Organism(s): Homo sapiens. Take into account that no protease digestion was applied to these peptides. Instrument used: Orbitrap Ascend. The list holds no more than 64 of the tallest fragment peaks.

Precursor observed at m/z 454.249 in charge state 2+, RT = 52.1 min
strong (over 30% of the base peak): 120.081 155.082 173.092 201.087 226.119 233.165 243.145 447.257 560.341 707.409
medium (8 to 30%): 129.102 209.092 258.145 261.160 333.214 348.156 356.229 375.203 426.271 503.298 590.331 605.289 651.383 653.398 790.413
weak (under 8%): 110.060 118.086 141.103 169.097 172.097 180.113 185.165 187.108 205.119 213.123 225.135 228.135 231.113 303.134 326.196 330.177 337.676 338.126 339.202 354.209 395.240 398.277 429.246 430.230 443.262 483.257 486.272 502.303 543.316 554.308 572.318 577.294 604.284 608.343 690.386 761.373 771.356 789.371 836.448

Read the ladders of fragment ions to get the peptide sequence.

The precursor ion at m/z 454.249 carries charge 2+, so its neutral mass is 906.483 Da.

Stepping through the y ions from the C-terminus, beginning from water plus a proton (19.018):
y1 118.086: +99.068 = V
y2 205.119: +87.033 = S
y3 333.214: +128.095 = K
y4 447.257: +114.043 = N
y5 560.341: +113.084 = L/I
y6 707.409: +147.068 = F
y7 836.448: +129.039 = E
End of the y ladder to MH+: 71.04 = A

b ladder as read from the N-terminus, with a proton (1.007) as the base:
b2 201.087: +200.080 = possibly A + E, or C + P
b3 348.156: +147.069 = F
b(n) 790.413: +442.257 = residues not identified by this step
From the last b ion up to MH+ less water: 99.07 = V

Peptide matched to the spectrum: AEFLNKSV, computed mass 906.481 Da. The ladders do not distinguish L from I.

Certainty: secure, 99%
Interpreted peaks: 118.086 [y(1)]; 205.119 [y(2)]; 333.214 [y(3)]; 447.257 [y(4)]; 560.341 [y(5)]; 707.409 [y(6)]; 354.209 [y(6)^2+]; 836.448 [y(7)]; 201.087 [b(2)]; 348.156 [b(3)]; 790.413 [b(7)]; 187.108 [y(2)-H2O]; 429.246 [y(4)-H2O]; 430.230 [y(4)-NH3]; 543.316 [y(5)-NH3]; 690.386 [y(6)-NH3]; 173.092 [a(2)]; 228.135 [internal-LN]; 233.165 [internal-FL-CO]; 243.145 [internal-NK]; 261.160 [internal-FL]; 330.177 [internal-NKS]; 356.229 [internal-LNK]; 375.203 [internal-FLN]; 443.262 [internal-LNKS]; 503.298 [internal-FLNK]; 120.081 [immonium F]